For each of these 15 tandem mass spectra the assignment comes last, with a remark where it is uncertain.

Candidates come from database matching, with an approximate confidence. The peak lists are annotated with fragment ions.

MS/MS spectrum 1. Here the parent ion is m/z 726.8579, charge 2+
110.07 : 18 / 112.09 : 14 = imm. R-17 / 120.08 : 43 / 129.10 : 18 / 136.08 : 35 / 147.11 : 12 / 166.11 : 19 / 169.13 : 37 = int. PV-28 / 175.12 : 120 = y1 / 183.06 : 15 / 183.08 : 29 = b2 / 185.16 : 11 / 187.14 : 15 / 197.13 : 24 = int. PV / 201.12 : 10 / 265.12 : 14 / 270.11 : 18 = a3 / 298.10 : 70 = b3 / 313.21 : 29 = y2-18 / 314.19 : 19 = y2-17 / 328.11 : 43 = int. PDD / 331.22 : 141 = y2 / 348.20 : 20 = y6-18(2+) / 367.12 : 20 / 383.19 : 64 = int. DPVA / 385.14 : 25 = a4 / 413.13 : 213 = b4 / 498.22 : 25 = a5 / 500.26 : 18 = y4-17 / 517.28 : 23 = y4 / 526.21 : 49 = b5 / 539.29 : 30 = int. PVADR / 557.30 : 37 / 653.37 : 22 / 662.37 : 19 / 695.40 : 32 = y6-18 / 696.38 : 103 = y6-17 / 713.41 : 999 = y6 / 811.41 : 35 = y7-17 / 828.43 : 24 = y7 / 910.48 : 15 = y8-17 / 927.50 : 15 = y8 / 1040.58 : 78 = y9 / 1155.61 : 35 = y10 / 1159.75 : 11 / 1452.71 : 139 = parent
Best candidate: [+27.9949]-GPDDLVDPVADRR
Estimated probability: 90%
Runners-up: none
Theoretical neutral mass: 1451.7005 Da | Precursor error: +0.5 ppm | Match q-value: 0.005

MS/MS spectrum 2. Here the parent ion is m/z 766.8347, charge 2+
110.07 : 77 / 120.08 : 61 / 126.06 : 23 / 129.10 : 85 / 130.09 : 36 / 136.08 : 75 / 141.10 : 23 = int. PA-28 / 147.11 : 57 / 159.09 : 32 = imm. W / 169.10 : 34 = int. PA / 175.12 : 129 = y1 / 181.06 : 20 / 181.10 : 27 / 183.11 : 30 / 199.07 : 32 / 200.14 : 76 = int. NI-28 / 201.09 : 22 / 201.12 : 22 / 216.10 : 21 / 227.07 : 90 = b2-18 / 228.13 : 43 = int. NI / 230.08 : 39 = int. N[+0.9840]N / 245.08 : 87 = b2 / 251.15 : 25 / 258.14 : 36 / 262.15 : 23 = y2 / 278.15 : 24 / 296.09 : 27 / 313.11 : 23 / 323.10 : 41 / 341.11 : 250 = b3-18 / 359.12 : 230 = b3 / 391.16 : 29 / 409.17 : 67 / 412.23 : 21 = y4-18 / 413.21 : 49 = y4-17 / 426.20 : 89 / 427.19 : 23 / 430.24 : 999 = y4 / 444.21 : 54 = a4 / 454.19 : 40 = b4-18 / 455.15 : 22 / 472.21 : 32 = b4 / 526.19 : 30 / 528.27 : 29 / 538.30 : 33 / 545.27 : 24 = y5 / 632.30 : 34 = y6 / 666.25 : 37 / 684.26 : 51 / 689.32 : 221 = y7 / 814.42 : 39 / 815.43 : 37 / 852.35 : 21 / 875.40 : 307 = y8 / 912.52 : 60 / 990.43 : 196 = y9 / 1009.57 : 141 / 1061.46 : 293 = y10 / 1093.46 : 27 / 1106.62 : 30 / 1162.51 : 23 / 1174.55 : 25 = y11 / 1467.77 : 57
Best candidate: EN[+0.9840]NIADWGSDPASR
Estimated probability: 95%
Runners-up: none
Theoretical neutral mass: 1531.6539 Da | Precursor error: +0.6 ppm | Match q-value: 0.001

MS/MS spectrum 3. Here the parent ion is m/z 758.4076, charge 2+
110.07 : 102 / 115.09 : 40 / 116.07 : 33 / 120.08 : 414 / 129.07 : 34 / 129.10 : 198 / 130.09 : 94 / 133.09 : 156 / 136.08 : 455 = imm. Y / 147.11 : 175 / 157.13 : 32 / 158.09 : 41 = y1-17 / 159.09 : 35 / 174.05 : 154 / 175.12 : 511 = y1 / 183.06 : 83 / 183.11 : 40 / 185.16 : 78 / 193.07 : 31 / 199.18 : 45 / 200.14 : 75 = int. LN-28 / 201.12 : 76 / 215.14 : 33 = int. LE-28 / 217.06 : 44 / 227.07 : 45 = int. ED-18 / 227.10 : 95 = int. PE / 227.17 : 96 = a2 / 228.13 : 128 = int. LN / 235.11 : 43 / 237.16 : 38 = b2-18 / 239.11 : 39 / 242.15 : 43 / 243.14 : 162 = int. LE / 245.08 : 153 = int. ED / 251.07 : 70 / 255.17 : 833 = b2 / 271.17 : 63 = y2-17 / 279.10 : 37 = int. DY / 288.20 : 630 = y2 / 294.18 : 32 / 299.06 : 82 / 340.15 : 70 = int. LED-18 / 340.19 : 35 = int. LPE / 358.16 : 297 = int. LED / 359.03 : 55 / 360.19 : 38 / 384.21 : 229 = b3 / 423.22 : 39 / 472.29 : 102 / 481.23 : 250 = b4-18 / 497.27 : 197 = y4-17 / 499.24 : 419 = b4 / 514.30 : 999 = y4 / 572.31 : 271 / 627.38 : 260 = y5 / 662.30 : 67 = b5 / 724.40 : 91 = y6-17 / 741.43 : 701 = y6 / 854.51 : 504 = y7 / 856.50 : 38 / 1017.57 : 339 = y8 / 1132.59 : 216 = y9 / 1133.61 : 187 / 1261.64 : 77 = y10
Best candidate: [+27.9949]-ILEDYLNLPELR
Estimated probability: 90%
Runners-up: none
Theoretical neutral mass: 1514.7981 Da | Precursor error: +1.7 ppm | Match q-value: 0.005

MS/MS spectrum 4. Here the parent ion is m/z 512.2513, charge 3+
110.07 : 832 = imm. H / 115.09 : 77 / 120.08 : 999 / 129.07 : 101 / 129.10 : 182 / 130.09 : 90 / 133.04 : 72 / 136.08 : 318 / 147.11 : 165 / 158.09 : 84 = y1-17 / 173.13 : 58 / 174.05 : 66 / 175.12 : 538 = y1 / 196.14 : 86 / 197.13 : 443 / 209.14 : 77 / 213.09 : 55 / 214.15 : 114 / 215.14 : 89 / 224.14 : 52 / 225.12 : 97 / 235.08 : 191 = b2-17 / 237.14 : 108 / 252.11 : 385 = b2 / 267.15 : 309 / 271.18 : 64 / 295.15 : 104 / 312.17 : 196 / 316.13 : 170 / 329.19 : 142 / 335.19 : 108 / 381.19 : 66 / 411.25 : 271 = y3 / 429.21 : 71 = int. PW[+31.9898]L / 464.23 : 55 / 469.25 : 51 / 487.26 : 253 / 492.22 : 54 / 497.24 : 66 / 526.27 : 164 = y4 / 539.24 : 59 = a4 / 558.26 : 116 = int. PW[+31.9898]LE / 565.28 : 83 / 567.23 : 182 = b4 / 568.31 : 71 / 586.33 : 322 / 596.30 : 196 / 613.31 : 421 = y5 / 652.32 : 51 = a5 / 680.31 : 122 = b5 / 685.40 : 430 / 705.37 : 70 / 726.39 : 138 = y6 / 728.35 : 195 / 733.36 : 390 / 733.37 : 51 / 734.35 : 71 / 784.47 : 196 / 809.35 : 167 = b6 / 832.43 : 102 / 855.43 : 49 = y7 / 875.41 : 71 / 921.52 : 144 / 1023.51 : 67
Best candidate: NHPW[+31.9898]LELSDVHR
Estimated probability: 90%
Runners-up: none
Theoretical neutral mass: 1533.7324 Da | Precursor error: -0.2 ppm | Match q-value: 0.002

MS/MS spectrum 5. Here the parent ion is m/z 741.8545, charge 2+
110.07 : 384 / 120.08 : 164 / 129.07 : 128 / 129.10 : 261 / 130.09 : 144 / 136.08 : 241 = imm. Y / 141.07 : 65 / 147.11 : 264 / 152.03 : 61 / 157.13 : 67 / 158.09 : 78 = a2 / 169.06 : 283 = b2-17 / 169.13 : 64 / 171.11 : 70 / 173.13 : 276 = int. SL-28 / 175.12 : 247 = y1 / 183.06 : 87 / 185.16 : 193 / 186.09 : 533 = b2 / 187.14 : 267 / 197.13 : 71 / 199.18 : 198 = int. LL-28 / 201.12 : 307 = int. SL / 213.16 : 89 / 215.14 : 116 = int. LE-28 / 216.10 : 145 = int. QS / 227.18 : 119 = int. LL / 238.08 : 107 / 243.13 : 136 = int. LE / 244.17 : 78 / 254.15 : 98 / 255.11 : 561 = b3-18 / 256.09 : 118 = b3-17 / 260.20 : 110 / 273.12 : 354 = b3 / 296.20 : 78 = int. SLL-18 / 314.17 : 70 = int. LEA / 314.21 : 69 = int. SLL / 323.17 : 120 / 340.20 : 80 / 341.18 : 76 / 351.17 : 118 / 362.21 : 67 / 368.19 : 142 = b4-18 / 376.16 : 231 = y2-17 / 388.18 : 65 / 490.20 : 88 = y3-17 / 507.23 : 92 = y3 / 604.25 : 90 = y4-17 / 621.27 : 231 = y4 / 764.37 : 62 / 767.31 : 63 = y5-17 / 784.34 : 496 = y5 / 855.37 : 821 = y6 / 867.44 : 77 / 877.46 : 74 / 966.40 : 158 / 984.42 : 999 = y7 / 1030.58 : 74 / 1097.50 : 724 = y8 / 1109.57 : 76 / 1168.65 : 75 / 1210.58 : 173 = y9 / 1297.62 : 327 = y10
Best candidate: GQSLLEAYNNW[+31.9898]R
Estimated probability: 90%
Runners-up: none
Theoretical neutral mass: 1481.6899 Da | Precursor error: +3.1 ppm | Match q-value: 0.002

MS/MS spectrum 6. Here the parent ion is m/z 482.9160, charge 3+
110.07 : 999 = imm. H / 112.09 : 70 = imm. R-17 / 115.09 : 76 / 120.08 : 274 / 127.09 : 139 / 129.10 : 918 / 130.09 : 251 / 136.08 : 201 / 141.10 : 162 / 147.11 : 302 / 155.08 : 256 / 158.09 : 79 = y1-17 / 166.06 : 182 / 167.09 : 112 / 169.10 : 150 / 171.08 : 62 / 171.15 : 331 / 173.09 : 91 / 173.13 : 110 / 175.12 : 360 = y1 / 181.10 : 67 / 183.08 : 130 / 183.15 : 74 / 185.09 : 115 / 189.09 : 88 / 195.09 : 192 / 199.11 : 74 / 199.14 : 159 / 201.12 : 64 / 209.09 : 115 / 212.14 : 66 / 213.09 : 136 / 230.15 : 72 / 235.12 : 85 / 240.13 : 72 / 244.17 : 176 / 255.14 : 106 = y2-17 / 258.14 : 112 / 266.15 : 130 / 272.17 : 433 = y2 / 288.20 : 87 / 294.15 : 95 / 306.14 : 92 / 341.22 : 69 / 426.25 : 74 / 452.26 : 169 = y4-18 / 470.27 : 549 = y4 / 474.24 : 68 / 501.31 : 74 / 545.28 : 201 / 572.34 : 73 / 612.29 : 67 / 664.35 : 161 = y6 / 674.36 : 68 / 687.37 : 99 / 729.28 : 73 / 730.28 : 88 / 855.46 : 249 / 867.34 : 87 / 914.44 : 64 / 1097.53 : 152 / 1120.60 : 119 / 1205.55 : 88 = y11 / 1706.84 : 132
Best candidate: KLDSD[-18.0106]LEGHPTPR
Estimated probability: 15%
Runners-up: KLD[-18.0106]SDLEGHPTPR, probability 15%
Too few site-determining ions to place the modification firmly.

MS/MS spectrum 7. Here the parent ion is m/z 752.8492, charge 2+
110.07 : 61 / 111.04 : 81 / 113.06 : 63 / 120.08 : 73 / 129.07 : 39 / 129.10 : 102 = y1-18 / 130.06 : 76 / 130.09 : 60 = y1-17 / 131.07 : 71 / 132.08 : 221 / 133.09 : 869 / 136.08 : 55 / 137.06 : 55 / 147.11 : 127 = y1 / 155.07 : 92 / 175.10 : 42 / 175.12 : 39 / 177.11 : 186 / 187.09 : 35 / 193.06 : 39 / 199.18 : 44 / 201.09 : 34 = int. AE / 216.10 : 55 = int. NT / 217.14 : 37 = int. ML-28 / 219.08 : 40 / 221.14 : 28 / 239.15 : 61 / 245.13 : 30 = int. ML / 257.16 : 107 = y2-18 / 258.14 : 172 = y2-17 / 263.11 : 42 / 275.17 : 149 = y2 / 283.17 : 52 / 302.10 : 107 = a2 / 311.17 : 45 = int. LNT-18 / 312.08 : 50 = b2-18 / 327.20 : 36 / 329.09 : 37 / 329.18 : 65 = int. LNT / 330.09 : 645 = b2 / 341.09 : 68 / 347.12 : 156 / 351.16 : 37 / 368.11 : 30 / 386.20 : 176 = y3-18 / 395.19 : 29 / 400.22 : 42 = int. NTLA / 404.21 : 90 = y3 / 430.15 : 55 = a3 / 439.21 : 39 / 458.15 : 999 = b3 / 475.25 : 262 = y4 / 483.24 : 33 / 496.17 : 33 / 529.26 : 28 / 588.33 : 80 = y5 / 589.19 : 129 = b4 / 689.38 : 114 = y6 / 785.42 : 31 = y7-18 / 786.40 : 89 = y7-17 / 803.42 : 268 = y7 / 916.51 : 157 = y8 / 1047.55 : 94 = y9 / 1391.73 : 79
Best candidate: C[+39.9949]WQMLNTLAEQK
Estimated probability: 75%
Runners-up: none

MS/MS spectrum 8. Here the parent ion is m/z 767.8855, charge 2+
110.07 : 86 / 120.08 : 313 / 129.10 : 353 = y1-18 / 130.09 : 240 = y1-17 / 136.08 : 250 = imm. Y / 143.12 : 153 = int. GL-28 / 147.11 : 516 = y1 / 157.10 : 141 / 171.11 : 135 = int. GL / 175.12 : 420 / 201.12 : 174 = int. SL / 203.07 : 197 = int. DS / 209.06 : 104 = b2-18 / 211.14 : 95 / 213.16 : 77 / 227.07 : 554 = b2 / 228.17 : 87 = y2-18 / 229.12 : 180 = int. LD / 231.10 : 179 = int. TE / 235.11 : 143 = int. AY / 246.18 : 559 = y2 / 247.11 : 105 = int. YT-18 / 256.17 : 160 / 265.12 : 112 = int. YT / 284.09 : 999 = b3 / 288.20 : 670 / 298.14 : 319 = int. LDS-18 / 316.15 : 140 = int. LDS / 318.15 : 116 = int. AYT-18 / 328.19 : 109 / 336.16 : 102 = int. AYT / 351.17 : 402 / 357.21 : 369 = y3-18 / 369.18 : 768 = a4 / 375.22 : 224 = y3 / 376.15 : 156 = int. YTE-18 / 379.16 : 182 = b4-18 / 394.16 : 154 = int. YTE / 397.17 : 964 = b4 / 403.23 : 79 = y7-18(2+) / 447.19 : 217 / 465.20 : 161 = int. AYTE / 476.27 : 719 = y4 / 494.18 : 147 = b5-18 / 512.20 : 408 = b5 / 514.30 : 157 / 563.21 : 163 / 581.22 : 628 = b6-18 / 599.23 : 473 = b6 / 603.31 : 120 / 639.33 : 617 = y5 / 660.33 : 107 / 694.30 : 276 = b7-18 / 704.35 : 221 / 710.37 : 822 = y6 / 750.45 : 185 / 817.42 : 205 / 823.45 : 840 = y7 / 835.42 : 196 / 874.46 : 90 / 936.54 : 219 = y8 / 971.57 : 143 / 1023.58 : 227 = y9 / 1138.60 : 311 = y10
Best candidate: EN[-17.0265]GLDSLLAYTEVK
Estimated probability: 75%
Runners-up: none

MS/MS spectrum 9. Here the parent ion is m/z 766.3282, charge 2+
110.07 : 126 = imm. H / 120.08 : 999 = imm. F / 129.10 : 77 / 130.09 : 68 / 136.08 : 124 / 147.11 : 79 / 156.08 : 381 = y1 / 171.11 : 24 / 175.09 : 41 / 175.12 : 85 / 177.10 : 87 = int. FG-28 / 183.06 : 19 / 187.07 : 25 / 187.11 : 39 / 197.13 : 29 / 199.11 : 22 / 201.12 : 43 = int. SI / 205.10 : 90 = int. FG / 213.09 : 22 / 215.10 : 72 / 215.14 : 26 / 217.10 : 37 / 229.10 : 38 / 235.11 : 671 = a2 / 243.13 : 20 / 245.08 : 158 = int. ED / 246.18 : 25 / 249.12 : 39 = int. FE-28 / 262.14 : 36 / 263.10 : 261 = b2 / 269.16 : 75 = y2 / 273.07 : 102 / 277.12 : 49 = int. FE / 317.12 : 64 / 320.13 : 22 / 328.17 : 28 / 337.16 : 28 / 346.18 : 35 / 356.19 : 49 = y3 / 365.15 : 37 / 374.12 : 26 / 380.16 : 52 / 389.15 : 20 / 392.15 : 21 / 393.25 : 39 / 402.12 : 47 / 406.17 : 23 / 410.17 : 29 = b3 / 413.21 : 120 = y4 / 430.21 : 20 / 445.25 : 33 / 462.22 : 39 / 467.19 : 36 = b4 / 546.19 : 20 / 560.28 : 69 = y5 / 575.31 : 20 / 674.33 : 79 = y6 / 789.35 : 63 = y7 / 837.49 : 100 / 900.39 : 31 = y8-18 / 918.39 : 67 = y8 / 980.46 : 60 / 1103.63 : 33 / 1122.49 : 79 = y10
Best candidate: DFFGFEDNFGSIH
Estimated probability: 99%
Runners-up: none
Theoretical neutral mass: 1530.6416 Da | Precursor error: +0.2 ppm | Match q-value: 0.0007

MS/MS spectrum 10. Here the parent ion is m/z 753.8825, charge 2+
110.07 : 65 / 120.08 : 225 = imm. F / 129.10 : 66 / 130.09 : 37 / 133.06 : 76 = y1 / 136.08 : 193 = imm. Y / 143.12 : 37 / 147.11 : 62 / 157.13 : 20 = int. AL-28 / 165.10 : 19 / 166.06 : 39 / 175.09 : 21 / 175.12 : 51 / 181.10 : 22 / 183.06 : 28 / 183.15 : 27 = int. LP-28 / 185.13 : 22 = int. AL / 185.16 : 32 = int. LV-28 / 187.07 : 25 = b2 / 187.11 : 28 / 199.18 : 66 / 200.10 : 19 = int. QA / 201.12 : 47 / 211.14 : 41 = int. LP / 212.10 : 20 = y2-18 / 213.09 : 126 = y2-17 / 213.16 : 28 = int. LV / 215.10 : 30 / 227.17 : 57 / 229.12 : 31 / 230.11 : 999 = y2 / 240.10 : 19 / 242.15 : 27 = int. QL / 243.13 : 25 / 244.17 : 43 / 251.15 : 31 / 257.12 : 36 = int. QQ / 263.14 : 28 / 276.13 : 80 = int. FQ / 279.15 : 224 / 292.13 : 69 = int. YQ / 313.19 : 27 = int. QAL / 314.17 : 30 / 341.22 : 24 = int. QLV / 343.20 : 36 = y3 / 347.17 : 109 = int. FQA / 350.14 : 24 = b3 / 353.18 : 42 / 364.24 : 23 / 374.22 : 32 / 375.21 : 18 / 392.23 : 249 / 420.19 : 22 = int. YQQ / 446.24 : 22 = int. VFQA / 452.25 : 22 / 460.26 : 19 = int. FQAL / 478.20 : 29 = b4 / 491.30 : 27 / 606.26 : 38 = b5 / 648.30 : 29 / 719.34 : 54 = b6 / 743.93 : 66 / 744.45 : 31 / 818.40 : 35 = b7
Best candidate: ADYQQLVFQALPN
Estimated probability: 99%
Runners-up: none
Theoretical neutral mass: 1505.7514 Da | Precursor error: -0.7 ppm | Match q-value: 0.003

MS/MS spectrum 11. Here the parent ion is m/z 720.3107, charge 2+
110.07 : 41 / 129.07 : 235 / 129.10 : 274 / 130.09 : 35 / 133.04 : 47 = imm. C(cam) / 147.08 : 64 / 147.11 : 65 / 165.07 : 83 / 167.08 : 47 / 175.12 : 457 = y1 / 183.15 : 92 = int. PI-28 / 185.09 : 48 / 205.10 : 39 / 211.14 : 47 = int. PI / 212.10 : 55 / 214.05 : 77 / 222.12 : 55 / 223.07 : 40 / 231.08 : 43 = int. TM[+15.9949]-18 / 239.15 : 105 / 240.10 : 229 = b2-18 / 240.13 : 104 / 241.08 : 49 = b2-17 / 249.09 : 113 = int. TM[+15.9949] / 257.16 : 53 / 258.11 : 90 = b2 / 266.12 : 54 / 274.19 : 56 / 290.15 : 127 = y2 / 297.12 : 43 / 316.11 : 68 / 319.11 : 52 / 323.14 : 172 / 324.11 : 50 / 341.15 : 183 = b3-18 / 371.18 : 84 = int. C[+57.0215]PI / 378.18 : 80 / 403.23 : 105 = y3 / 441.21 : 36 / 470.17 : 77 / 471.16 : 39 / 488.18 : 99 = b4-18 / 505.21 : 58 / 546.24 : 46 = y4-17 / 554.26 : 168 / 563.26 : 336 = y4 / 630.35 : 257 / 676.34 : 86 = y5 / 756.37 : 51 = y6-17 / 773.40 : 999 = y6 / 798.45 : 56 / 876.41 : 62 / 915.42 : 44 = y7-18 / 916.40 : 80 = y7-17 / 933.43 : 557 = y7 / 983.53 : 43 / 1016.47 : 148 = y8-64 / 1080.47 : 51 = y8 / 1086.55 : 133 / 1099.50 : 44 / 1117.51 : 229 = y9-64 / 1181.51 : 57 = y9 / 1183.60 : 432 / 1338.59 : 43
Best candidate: EQTM[+15.9949]C[+57.0215]PIC[+57.0215]LDR picked at isotope +1
Estimated probability: 99%
Runners-up: none
Theoretical neutral mass: 1437.6051 Da | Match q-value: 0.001

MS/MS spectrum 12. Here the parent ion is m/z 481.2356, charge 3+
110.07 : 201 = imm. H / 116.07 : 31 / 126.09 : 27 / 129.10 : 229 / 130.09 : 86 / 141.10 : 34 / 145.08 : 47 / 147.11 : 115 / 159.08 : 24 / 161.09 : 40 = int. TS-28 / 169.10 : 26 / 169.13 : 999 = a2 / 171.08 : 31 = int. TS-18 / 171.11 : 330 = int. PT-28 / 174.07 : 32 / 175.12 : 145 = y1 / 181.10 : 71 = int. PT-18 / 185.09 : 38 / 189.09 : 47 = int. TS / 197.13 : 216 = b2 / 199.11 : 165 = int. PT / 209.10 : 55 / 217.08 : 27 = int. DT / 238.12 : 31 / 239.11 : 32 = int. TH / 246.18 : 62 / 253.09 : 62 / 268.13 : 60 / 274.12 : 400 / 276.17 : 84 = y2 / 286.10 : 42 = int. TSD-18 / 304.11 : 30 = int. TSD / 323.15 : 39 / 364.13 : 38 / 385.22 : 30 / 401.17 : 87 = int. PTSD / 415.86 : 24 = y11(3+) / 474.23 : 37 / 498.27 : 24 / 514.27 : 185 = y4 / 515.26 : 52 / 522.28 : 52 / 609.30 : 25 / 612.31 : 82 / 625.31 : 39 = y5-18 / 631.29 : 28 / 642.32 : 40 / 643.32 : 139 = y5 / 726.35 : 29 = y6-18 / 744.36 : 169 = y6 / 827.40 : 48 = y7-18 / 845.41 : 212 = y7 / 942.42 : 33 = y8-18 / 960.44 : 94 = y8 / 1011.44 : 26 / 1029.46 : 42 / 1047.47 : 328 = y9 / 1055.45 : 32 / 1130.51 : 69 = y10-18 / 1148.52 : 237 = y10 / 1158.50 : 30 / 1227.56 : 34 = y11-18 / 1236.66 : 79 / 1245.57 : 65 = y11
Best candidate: PVPTSDTTETHTR
Estimated probability: 99%
Runners-up: none
Theoretical neutral mass: 1440.6845 Da | Precursor error: +0.3 ppm | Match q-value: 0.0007

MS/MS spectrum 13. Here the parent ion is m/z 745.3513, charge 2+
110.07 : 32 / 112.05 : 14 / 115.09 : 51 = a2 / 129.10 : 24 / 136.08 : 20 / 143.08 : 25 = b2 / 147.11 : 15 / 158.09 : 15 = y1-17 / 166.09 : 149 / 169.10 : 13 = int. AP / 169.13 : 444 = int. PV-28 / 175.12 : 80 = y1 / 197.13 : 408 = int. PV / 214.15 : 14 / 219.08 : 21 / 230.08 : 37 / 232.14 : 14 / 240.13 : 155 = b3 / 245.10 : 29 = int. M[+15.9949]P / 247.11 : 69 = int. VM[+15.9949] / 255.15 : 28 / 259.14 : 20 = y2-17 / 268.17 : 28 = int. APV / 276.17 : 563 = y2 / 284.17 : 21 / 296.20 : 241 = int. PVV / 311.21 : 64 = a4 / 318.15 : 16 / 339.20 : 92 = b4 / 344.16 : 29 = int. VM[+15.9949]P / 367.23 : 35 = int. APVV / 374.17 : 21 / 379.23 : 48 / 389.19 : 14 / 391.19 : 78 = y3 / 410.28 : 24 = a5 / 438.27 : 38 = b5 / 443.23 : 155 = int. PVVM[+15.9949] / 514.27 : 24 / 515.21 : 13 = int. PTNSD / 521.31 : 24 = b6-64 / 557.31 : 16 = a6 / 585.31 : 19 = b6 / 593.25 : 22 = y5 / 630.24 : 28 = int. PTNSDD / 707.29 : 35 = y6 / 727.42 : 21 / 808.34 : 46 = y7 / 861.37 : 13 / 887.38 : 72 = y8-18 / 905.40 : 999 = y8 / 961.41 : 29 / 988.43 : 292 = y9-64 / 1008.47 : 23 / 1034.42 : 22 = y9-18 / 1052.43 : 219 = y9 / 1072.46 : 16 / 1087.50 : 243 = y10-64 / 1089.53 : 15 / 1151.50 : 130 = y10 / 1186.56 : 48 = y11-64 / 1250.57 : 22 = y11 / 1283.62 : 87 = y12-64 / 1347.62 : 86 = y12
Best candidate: AAPVVM[+15.9949]PTNSDDTR
Estimated probability: 99%
Runners-up: none
Theoretical neutral mass: 1488.6879 Da | Precursor error: +0.1 ppm | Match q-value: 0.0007

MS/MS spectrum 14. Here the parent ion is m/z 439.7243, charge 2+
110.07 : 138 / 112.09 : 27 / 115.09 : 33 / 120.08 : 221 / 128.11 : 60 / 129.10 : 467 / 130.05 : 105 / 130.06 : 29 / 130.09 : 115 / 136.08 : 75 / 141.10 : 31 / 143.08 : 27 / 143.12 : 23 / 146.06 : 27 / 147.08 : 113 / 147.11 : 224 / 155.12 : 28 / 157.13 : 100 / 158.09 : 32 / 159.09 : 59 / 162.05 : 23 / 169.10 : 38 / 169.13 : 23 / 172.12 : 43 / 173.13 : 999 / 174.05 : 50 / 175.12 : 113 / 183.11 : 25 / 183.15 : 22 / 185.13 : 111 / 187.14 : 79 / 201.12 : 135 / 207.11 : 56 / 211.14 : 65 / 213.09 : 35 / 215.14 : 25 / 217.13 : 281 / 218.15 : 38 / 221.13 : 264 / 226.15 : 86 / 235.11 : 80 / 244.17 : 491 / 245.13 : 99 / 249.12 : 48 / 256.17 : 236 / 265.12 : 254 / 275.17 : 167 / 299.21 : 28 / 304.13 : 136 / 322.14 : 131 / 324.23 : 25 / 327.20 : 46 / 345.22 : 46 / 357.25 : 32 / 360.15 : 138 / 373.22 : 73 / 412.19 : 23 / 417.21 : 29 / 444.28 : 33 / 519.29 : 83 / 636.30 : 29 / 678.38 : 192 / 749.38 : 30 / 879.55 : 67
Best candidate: none found

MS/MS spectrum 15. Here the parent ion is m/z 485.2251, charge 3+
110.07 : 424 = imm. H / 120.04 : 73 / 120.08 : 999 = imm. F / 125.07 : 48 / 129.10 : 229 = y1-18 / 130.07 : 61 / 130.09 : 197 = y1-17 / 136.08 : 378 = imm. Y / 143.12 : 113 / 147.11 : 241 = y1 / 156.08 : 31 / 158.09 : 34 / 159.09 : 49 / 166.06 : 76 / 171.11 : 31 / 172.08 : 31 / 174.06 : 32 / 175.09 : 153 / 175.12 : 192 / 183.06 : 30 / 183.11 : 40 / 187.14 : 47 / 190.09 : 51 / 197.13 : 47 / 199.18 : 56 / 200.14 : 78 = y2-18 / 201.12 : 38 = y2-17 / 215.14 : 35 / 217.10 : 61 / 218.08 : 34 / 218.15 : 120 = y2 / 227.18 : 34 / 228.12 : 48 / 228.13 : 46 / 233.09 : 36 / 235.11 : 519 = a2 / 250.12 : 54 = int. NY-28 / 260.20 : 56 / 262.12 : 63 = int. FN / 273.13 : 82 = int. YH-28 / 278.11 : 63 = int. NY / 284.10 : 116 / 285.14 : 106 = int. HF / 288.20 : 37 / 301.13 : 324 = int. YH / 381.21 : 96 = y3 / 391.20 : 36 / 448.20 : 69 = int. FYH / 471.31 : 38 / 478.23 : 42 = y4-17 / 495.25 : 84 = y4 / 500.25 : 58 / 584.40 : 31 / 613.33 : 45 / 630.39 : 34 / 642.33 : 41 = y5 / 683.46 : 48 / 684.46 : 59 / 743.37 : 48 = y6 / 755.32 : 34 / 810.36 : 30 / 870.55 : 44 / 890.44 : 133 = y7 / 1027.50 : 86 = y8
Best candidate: DFYHFTFNYAK picked at isotope +1
Estimated probability: 99%
Runners-up: none
Theoretical neutral mass: 1451.6510 Da | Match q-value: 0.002

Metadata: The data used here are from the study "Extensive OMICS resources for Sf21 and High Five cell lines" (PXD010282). The study covers Spodoptera frugiperda and Trichoplusia ni. Proteins were cut into peptides with trypsin. Multiply charged fragments may be listed at their singly charged m/z, since the data were charge-deconvoluted.